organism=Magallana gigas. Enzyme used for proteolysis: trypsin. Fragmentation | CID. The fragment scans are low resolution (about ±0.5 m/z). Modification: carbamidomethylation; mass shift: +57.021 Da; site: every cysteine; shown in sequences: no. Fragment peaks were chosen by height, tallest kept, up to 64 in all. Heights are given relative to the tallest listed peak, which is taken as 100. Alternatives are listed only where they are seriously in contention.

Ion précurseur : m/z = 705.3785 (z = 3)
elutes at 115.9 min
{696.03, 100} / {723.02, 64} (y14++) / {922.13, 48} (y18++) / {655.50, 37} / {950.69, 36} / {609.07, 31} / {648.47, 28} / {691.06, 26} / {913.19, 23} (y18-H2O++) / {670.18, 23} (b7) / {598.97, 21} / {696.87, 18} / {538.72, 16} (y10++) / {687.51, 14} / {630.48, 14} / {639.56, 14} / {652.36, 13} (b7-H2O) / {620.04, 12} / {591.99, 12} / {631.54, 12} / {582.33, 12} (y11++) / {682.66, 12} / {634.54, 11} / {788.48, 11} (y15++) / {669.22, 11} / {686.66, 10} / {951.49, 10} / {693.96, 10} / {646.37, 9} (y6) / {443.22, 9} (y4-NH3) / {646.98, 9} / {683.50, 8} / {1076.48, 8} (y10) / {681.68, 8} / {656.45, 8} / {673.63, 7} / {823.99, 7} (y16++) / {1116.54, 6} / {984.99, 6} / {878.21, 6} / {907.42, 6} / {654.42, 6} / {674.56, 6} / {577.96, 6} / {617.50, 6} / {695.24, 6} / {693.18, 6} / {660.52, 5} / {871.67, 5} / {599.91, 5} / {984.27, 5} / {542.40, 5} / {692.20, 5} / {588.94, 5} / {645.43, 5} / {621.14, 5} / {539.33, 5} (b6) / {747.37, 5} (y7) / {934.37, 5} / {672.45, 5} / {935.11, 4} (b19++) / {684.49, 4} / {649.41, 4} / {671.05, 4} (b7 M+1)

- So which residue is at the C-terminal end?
  Lysine (K).

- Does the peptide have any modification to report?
  No modifications to list.

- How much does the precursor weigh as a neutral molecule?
  Result 2113.114 Da; calc: (m/z − 1.00728) × 3.

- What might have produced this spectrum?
  ASIPVAMPALSPTMTEGTIVK
Confidence: 99%
Could also be: none close

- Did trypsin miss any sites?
  There are none.

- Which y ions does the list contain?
  y6, y7, y10, y11, y14, y15, y16 and y18.

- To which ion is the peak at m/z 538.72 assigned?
  m/z 538.72: y10++, the last 10 residues (PTMTEGTIVK), charge 2+.